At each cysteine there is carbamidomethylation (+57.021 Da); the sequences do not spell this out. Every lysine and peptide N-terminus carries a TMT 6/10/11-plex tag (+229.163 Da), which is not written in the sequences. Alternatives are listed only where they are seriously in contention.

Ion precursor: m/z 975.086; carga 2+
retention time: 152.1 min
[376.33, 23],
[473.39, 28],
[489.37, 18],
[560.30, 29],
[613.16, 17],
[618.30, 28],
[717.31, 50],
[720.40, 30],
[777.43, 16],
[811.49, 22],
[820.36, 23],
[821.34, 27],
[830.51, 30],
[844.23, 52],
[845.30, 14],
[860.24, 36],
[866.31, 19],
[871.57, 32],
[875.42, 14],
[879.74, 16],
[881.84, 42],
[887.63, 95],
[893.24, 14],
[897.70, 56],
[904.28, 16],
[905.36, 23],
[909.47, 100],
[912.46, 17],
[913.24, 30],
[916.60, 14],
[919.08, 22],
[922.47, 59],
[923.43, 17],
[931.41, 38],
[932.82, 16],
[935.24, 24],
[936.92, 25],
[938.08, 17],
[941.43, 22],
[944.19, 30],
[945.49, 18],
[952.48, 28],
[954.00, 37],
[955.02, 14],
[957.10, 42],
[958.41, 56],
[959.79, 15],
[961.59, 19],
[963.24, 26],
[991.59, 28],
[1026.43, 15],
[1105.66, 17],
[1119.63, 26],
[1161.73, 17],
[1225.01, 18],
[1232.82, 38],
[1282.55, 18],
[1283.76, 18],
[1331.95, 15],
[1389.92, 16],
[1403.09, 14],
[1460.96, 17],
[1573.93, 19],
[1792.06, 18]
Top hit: MVSAVLQFGNIALK
Conf.: very strong
Molecular formula: C84[13C]8H155N19[15N]2O22S
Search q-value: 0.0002
Source protein: Myosin-14 (MYH14, Q7Z406)
Location: 368-381
Protein's organism: Homo sapiens
Order not shown by the fragments: M1-A4, G9-I11
Interpreted peaks: {"b7": 958.41, "y6": 844.23, "b5": 717.31, "y9": 1232.82, "b6": 830.51, "y3": 560.30, "y7": 991.59, "b4": 618.30, "y8": 1119.63, "y1": 376.33, "b7-17": 941.43, "b13": 1573.93, "y2": 489.37, "b12": 1460.96, "b8": 1105.66, "b11": 1389.92, "y10": 1331.95, "y6 iso1": 845.30}

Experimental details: Sample: Homo sapiens. Paired high grade serous ovarian cancer cell lines taken from three patients before and after acquiring platinum resistance were treated with carboplatin (8 and 24 hours) or vehicle, in biological triplicate, and profiled by multiomics to find pathways linked to resistance. These runs are the acetylome of the cell lines, multiplexed as six TMT-10plex groups, each with a pooled bridge channel. Experimental condition: material: cells; health: high grade serous ovarian cancer; extract: acetyl-lysine peptide enrichment (acetylome); multiplexed conditions: cell line pairs (platinum-sensitive and resistant), carboplatin 8 h, 24 h or vehicle, plus bridge channel. The proteins underwent trypsin digestion. Instrument: Orbitrap Fusion, CID. Fragment masses are of low resolution, good to about 0.5 m/z.